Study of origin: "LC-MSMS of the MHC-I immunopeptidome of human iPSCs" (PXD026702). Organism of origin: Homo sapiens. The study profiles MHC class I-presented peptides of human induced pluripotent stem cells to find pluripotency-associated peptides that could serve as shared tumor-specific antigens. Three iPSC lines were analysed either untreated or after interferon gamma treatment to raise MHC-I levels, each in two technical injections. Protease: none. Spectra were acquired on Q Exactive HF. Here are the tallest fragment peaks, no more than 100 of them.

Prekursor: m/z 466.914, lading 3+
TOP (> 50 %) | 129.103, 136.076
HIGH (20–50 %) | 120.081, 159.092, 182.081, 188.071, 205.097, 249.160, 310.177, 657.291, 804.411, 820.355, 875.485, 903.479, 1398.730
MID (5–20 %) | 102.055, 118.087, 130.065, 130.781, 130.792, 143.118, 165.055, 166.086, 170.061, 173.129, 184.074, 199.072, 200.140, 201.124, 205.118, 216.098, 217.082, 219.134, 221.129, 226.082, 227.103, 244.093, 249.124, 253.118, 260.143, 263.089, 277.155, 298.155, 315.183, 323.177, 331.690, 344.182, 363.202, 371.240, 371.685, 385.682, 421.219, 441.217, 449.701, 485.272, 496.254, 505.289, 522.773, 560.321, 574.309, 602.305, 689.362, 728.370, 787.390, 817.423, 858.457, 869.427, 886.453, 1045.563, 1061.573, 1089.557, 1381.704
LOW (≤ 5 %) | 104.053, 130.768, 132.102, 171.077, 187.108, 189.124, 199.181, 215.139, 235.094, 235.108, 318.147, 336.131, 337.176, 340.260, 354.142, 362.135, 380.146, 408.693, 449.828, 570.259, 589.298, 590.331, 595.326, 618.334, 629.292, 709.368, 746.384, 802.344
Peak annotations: 182.081 [y1], 310.177 [y2], 496.254 [y3], 595.326 [y4], 709.368 [y5], 505.289 [b4], 804.411 [b7], 903.479 [b8], 1089.557 [b9], 602.305 [b5-NH3], 337.176 [b6-NH3++], 787.390 [b7-NH3], 886.453 [b8-NH3], 875.485 [a8], 1398.730 [precursor], 136.076 [Y immonium], 159.092 [W immonium]
Candidate: RKYGNANVWKY (0.98)
Molecular formula: C65H95N19O16
Calculated mass: 1397.7204 Da
Matched intensity: 31%
Measured neutral mass: 1397.720 Da
Order not shown by the fragments: R1-G4, N5-A6